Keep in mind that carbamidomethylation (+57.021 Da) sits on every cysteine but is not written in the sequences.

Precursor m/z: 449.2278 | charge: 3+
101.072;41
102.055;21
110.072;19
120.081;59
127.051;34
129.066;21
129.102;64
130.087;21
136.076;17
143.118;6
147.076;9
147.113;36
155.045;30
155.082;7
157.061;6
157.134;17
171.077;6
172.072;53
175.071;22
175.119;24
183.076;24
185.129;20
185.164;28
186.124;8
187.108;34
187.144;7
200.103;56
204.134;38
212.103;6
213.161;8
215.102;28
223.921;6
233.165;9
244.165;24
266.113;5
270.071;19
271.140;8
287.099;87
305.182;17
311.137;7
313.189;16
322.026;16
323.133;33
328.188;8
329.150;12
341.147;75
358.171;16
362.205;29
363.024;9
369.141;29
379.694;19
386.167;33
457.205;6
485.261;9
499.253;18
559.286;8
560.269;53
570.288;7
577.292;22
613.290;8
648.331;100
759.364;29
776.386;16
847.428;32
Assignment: GNDVIAQAQSGTGK 99%
Calculated mass: 1344.6634 Da
Share of listed intensity explained: 68%
Bond coverage: 11 of 13
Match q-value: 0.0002
Protein match: ATP-dependent RNA helicase eIF4A (BJF96_g2161, A0A2J8CBQ1)
Protein positions: 61-74
Species: Verticillium dahliae
Observed mass: 1344.662 Da
Order not fixed by the main ion series: G1-N2, Q9-S10
Identified fragments:
648.331 → y7
287.099 → b3
129.102 → y1-H2O
200.103 → internal-AQ
172.072 → b2
560.269 → y6-NH3
101.072 → immonium Q
204.134 → y2
147.113 → y1
187.108 → y2-NH3
386.167 → b4
847.428 → y9
155.045 → b2-NH3
369.141 → b4-NH3
759.364 → y8-NH3
362.205 → y4
185.164 → internal-VI-CO
215.102 → internal-DV
577.292 → y6
130.087 → y1-NH3
185.129 → internal-IA
270.071 → b3-NH3
379.694 → y8-H2O 2+
499.253 → b5
157.134 → internal-IA-CO
305.182 → y3
313.189 → internal-IAQ
776.386 → y8
358.171 → a4
559.286 → y6-H2O
328.188 → internal-DVI
186.124 → y2-H2O
213.161 → internal-VI
271.140 → internal-AQA
570.288 → b6

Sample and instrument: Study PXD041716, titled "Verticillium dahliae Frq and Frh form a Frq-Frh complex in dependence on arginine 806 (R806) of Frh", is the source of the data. The sample comes from Verticillium dahliae JR2. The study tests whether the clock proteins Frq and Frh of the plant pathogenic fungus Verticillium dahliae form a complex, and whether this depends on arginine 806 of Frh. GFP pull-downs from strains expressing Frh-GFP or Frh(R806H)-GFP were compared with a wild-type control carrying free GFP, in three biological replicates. Mycelia grown 2 days in simulated xylem medium in light; GFP-trap pull-down; chloroform-methanol extraction; trypsin digestion with RapiGest; StageTip cleanup; LC-MS/MS on Q Exactive HF (HCD); MaxQuant/Perseus label-free analysis. The sample: strain: JR2; material: mycelium; medium: simulated xylem medium; time: 2 days; extract: GFP pull-down eluate. Protein digestion was performed with trypsin. Instrument = Q Exactive HF. These are deconvoluted peaks, so an ion of higher charge, the precursor included, can appear at its 1+ m/z.